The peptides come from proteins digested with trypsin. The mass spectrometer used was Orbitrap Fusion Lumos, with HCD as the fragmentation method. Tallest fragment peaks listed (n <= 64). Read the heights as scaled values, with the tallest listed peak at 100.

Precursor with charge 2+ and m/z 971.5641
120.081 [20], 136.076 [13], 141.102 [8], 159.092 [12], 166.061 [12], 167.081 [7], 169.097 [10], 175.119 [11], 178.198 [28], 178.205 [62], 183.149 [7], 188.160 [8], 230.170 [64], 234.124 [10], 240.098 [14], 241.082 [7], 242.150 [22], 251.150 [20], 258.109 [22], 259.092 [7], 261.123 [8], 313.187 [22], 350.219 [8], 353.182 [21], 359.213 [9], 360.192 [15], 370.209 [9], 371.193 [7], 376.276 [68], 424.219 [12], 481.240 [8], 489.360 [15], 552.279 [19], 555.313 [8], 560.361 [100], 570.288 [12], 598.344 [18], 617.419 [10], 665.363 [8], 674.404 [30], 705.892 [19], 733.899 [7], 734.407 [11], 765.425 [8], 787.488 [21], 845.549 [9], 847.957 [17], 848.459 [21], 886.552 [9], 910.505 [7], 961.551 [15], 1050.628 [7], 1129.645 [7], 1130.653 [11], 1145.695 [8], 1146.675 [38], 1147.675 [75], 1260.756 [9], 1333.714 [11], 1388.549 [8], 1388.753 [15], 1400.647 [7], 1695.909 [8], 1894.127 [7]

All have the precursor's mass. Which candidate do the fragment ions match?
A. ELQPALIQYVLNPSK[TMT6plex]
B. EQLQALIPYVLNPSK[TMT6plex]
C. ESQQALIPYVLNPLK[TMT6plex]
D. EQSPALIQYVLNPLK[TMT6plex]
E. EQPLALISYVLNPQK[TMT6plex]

B, which is EQLQALIPYVLNPSK[TMT6plex]. Matches (b and y ions) = 6 for A, 9 for B, 2 for C, 3 for D and 2 for E.

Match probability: 99%
Annotated peaks:
- 136.076: Y immonium
- 230.170: intact tag
- 240.098: b2-H2O
- 241.082: b2-NH3
- 258.109: b2
- 313.187: internal LQA
- 353.182: b3-H2O
- 360.192: internal PYV
- 370.209: internal QLQ
- 371.193: b3
- 376.276: y1
- 481.240: b4-H2O
- 552.279: b5-H2O
- 560.361: y3
- 570.288: b5
- 665.363: b6-H2O
- 674.404: y4
- 787.488: y5
- 886.552: y6
- 1129.645: y8-NH3
- 1146.675: y8